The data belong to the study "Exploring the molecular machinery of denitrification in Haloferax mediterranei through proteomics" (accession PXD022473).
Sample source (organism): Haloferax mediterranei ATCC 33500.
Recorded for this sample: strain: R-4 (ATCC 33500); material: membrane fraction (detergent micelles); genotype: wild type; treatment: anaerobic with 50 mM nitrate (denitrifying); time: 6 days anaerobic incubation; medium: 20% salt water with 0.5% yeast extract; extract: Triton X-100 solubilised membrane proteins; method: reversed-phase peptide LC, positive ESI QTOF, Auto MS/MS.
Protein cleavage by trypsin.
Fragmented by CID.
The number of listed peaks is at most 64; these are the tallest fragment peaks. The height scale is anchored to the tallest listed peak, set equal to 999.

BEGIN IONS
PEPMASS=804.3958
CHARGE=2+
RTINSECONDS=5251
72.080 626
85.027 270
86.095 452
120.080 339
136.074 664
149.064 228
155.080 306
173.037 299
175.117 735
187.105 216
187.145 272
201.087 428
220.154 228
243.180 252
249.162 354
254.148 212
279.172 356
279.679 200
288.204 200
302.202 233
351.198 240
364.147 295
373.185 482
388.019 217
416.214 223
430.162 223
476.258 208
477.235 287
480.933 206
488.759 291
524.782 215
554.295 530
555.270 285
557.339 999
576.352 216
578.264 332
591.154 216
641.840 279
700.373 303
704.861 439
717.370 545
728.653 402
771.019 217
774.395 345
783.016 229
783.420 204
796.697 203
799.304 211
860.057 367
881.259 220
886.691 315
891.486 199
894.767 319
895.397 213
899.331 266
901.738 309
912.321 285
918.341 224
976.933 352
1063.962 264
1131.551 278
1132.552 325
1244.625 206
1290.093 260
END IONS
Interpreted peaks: 175.117 -> y1; 288.204 -> y2; 554.295 -> y4; 717.370 -> y5; 1131.551 -> y8; 1244.625 -> y9; 201.087 -> b2; 364.147 -> b3; 477.235 -> b4; 86.095 -> imm L/I; 136.074 -> imm Y; 1132.552 -> y8 iso1
Sequence: AEYLWDIYHELR
How sure: 99%
PTMs: none | Calculated monoisotopic mass: 1606.7780 Da | Error: -0.6 ppm | Share of listed intensity explained: 25% | Backbone bonds with an ion: 7 of 11 | Order taken from the database: A1-E2, W5-I7, H9-E10